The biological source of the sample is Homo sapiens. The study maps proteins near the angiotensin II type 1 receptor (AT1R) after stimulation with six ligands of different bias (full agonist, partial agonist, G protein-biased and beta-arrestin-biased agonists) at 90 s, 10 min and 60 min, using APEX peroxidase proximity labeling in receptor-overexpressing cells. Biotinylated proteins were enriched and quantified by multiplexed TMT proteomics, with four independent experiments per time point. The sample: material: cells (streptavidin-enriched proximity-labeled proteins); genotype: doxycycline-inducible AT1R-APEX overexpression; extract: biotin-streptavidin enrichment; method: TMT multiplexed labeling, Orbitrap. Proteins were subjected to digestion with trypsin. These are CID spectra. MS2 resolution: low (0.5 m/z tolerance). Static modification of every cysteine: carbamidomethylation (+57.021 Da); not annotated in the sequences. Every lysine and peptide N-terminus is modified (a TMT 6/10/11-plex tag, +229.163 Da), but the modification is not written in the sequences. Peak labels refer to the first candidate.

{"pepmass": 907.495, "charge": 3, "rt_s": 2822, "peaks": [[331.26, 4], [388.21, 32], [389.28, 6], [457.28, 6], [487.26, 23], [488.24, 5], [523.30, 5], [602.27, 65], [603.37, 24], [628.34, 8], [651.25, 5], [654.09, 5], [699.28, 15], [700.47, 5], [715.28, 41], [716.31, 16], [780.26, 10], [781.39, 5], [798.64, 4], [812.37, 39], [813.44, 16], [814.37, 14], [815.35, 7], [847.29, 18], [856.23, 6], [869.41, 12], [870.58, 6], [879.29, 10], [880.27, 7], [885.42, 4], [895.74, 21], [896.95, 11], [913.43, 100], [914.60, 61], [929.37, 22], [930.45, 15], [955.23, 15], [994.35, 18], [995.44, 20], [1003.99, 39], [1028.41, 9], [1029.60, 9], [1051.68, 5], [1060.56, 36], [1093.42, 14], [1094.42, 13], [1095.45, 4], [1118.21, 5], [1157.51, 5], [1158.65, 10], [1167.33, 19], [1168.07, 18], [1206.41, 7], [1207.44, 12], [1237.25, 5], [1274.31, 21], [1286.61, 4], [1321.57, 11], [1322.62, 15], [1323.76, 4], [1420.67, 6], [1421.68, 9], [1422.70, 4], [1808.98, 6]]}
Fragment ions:
331.26 b1
388.21 y3
389.28 y3 13C
457.28 b7^2+
487.26 y4
488.24 y4 13C
602.27 y5
603.37 y5 13C
628.34 b4
699.28 b5
700.47 b5 13C
715.28 y6
716.31 y6 13C
812.37 b6
813.44 b6 13C
814.37 y7
815.35 y7 13C
885.42 a7
913.43 b7
914.60 b7 13C
929.37 y8
930.45 y8 13C
955.23 y17^2+
994.35 b17-H2O^2+
1003.99 b17^2+
1028.41 y9
1060.56 b18^2+
1157.51 y10
1167.33 b20^2+
Top hit: TPSLALTPPQAEQEVDVLDVNVR (99%)
Explained intensity: 67%; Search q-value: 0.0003; From protein: Neurogenic locus notch homolog protein 2 (NOTCH2, Q04721); Taxon: Homo sapiens; Observed mass: 2719.463 Da; Residues the ladder does not order: P2-L4, P8-Q13, N21-R23